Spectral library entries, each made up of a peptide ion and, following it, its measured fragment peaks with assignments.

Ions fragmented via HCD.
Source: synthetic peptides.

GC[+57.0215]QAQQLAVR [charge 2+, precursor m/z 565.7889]
101.071 = 16 (immonium Q)
127.050 = 2
129.065 = 2
175.118 = 40 (y(1))
190.064 = 11 (a(2))
200.102 = 5 (int(QA))
201.032 = 18
215.138 = 3
218.059 = 58 (b(2))
235.085 = 5
243.132 = 5
255.108 = 6
274.186 = 28 (y(2))
277.081 = 3
289.095 = 4 (int(C[+57.0215]Q))
311.134 = 4
318.122 = 3 (a(3))
328.161 = 4 (int(QAQ))
345.223 = 53 (y(3))
346.117 = 33 (b(3))
372.131 = 3
385.182 = 2
389.159 = 6 (a(4))
400.127 = 5 (b(4)-NH3)
417.154 = 35 (b(4))
434.181 = 3
436.217 = 2
439.192 = 3
439.744 = 3
445.220 = 4
448.258 = 31
457.263 = 34 (y(8)++)
458.307 = 36 (y(4))
487.750 = 4
528.187 = 6 (b(5)-NH3)
528.766 = 4 (y(9)-NH3++)
537.278 = 12 (y(9)++)
539.759 = 4
545.212 = 11 (b(5))
548.270 = 16
552.275 = 3
556.783 = 7 (precursor-H2O++)
557.276 = 26 (precursor-NH3++)
569.340 = 2 (y(5)-NH3)
586.365 = 53 (y(5))
623.314 = 2
641.271 = 2
656.243 = 5 (b(6)-NH3)
673.270 = 9 (b(6))
696.410 = 2
697.398 = 5 (y(6)-NH3)
714.423 = 72 (y(6))
761.374 = 8
768.434 = 5 (y(7)-NH3)
769.328 = 7 (b(7)-NH3)
785.460 = 100 (y(7))
786.355 = 14 (b(7))
840.365 = 3 (b(8)-NH3)
857.389 = 9 (b(8))
889.433 = 5
896.493 = 19 (y(8)-NH3)
913.519 = 83 (y(8))
939.437 = 4 (b(9)-NH3)
956.459 = 15 (b(9))
P(correct): 0.99

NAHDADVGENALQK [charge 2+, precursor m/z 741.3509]
110.071 = 4 (immonium H)
129.102 = 3 (y(1)-H2O)
130.086 = 2 (y(1)-NH3)
147.112 = 7 (y(1))
173.128 = 2
253.092 = 3 (int(HD))
257.160 = 2 (y(2)-H2O)
258.144 = 6 (y(2)-NH3)
275.171 = 6 (y(2))
276.155 = 3
284.160 = 3
302.170 = 2
305.135 = 5 (b(3)-H2O)
308.196 = 2
312.191 = 2
323.145 = 12 (b(3))
388.254 = 3 (y(3))
397.242 = 1
409.243 = 4
438.172 = 10 (b(4))
459.290 = 2 (y(4))
460.274 = 2
509.209 = 5 (b(5))
512.207 = 2 (b(10)++)
547.727 = 6 (b(11)++)
573.333 = 4 (y(5))
602.951 = 2
603.285 = 2
604.271 = 2 (b(12)++)
624.235 = 9 (b(6))
639.806 = 3 (y(12)-H2O++)
648.811 = 100 (y(12)++)
683.838 = 2
684.329 = 9 (y(13)++)
689.322 = 8
692.844 = 8
715.318 = 3
719.357 = 3
723.303 = 12 (b(7))
723.833 = 10
732.349 = 18 (precursor-H2O++)
732.839 = 46 (precursor-NH3++)
759.398 = 14 (y(7))
780.326 = 2 (b(8))
858.466 = 10 (y(8))
903.425 = 7
903.927 = 11
909.368 = 4 (b(9))
973.493 = 7 (y(9))
1022.459 = 3
1023.405 = 2 (b(10))
1044.530 = 11 (y(10))
1073.497 = 10
1093.502 = 3
1094.442 = 5 (b(11))
1159.556 = 19 (y(11))
1174.547 = 3
1206.587 = 3
1207.530 = 7 (b(12))
1287.635 = 1
1296.620 = 2 (y(12))
1335.606 = 5
1336.586 = 1
1384.682 = 2
P(correct): 0.99

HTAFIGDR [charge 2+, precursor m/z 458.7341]
110.071 = 27 (immonium H)
138.066 = 1
166.097 = 1
175.119 = 7 (y(1))
195.087 = 3
211.118 = 2 (a(2))
239.113 = 19 (b(2))
248.113 = 1
310.150 = 1 (b(3))
347.166 = 2 (y(3))
427.715 = 2
436.721 = 1
441.217 = 2
449.729 = 100 (precursor-H2O++)
607.318 = 5 (y(5))
678.355 = 25 (y(6))
724.339 = 2 (b(7)-H2O)
742.351 = 2 (b(7))
761.391 = 1 (y(7)-H2O)
779.403 = 21 (y(7))
789.387 = 9
P(correct): 0.99

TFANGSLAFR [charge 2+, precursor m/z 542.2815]
120.081 = 4 (immonium F)
175.119 = 2 (y(1))
186.087 = 1 (int(AN))
199.180 = 2
219.112 = 2 (int(FA))
221.128 = 100 (a(2))
227.175 = 2
249.123 = 57 (b(2))
302.149 = 1 (b(3)-H2O)
320.160 = 14 (b(3))
322.187 = 4 (y(2))
382.706 = 1 (y(7)++)
389.181 = 2
393.223 = 8 (y(3))
400.705 = 1
406.208 = 1 (a(4))
409.219 = 4 (y(8)-H2O++)
418.224 = 2 (y(8)++)
434.202 = 4 (b(4))
474.198 = 1 (b(5)-NH3)
482.753 = 1 (y(9)-H2O++)
483.245 = 3 (y(9)-NH3++)
491.224 = 1 (b(5))
491.758 = 7 (y(9)++)
502.226 = 2
506.308 = 7 (y(4))
511.262 = 1
519.770 = 1
524.763 = 2
533.276 = 9 (precursor-H2O++)
533.771 = 9 (precursor-NH3++)
593.339 = 8 (y(5))
650.361 = 23 (y(6))
742.342 = 2
747.377 = 2 (y(7)-NH3)
764.403 = 39 (y(7))
817.431 = 3 (y(8)-H2O)
818.414 = 10 (y(8)-NH3)
835.440 = 100 (y(8))
846.410 = 2
855.427 = 2
856.430 = 2
982.508 = 2 (y(9))
P(correct): 0.99